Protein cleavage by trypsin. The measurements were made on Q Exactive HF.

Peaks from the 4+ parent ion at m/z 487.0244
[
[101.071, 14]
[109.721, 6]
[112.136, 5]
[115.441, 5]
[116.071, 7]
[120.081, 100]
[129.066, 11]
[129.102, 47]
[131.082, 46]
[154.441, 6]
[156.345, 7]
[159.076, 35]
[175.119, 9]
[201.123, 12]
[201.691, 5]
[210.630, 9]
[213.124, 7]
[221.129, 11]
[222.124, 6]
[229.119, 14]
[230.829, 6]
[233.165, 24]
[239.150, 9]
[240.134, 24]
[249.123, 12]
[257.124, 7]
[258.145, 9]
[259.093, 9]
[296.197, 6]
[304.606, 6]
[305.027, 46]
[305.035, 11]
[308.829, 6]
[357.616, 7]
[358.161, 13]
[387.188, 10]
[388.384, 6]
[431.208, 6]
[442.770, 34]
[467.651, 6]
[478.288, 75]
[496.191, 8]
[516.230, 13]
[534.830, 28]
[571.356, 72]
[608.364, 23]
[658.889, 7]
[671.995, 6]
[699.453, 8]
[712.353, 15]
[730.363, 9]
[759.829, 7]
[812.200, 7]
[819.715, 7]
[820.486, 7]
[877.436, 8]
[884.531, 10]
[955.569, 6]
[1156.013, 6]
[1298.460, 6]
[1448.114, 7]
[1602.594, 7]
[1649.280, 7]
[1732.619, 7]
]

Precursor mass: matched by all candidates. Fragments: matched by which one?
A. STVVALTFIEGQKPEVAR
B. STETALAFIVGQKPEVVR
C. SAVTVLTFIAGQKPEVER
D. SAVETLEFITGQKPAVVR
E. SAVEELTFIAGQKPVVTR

The answer is E, SAVEELTFIAGQKPVVTR. Match counts for b and y ions: 2 for A, 1 for B, 5 for C, 10 for D and 16 for E.

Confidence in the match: 99%
Peak annotations:
ion	m/z
y1	175.119
y5	571.356
y6	699.453
y8	884.531
y8^2	442.770
y9	955.569
y9^2	478.288
y10^2	534.830
y11^2	608.364
y12^2	658.889
b2	159.076
b3	258.145
b4	387.188
b5	516.230
b7	730.363
b8	877.436
b3-H2O	240.134
b7-H2O	712.353
a2	131.082
AG internal	129.066
VT internal	201.123
TF-CO internal	221.129
VE internal	229.119
TF internal	249.123
AGQ internal	257.124
EE internal	259.093
PVV internal	296.197
VEE internal	358.161
imm(Q)	101.071
imm(F)	120.081